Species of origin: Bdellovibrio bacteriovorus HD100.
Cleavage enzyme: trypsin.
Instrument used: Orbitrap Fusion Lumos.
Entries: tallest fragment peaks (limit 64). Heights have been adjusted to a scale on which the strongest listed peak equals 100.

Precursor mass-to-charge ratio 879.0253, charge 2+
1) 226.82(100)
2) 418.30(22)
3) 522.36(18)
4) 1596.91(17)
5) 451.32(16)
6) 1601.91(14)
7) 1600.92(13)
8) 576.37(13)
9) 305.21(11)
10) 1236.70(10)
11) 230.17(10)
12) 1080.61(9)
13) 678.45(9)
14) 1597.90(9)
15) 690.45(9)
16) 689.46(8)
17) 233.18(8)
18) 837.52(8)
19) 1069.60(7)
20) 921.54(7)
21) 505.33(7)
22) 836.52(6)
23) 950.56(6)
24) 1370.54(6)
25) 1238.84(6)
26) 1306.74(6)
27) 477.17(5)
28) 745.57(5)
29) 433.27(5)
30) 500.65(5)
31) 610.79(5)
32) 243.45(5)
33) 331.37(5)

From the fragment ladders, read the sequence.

Taking the precursor at m/z 879.0253 with its charge of 2+, we get a neutral mass of 1756.036 Da.

The y series goes from the C-terminus, and its starting value is water plus a proton (19.018):
y1 451.32: +432.30 = K(+304.21)
y2 522.36: +71.04 = A
y(n) 678.45: +156.09 = a gap (could be R, or G + V, in either order)
y(n) 921.54: +243.09 = a gap (could be D + Q, or E + N, or G + W, in either order)
From the final y ion to the full peptide (MH+): 835.50 = an unassigned stretch

With a proton (1.007) as the starting point, the b ladder from the N-terminus reads:
b1 418.30: +417.29 = L/I with the terminal +304.21
b2 505.33: +87.03 = S
b3 576.37: +71.04 = A
b4 689.46: +113.09 = L/I
b5 836.52: +147.06 = F
b6 950.56: +114.04 = N
b(n) 1306.74: +356.18 = an unassigned stretch
From the final b ion to the full peptide (MH+, water subtracted): 432.29 = K(+304.21)

Joining the ladders at b 950.56 and y 678.45: 129.04 = E

Putting the steps together: (tmtpro)-LSALFNE<156.09>AK(tmtpro). This is not a full sequence. Read L as L or I.

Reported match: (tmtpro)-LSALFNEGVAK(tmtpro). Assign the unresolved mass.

GV accounts for the 156.09 gap (calc. 156.090).
Calculated mass 1756.038 Da; observed 1756.036 Da.

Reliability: 99%
Assignments: 305.21 [whole tag]; 418.30 [b1]; 451.32 [y1]; 505.33 [b2]; 522.36 [y2]; 576.37 [b3]; 678.45 [y4]; 689.46 [b4]; 836.52 [b5]; 921.54 [y6]; 950.56 [b6]; 1306.74 [b10]